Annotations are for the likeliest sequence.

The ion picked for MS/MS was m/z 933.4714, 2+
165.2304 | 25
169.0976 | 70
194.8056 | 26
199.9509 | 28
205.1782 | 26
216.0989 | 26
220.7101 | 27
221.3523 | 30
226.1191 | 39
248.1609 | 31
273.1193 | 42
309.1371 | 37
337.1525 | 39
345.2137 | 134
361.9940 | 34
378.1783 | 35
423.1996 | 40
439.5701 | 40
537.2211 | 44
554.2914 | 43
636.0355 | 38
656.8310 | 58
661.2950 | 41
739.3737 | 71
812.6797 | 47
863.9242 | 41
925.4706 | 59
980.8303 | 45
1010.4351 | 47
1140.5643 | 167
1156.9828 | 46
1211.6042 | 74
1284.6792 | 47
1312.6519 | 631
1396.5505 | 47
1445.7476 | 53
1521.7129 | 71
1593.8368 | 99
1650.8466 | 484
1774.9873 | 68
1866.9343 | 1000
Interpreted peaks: 248.1609 y2 | 345.2137 y3 | 739.3737 y6 | 925.4706 y8 | 1140.5643 y10 | 1211.6042 y11 | 1312.6519 y12 | 656.8310 y12++ | 1593.8368 y15 | 1650.8466 y16 | 216.0989 b2 | 273.1193 b3 | 554.2914 b6 | 423.1996 b5-H2O | 169.0976 internal-PA | 226.1191 internal-QP
Peptide: SQGPALTASQSVHEQPTK
Confidence: 99%
Mods: none
Elemental formula: C78H128N24O29
Monoisotopic mass: 1864.9279 Da
Precursor mass error: +0.2 ppm
Share of listed intensity explained: 51%
Bonds covered: 9 of 17
Protein: Traf2 and NCK-interacting protein kinase (Tnik, P83510)
Protein's organism: Mus musculus
Precursor neutral mass: 1864.928 Da
Order not shown by the fragments: S1-Q2, P4-L6, S9-Q10, S11-V12, H13-Q15, T17-K18

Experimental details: The sample was taken from Mus musculus. Experimental condition: material: RNA pull-down eluate from differentiated neuronal cell lysate; extract: desthiobiotinylated RNA affinity purification. The protease here was trypsin. The mass spectrometer used for acquisition was Q Exactive HF. Processing: isotope clusters collapsed and converted to charge 1; other peaks left as measured.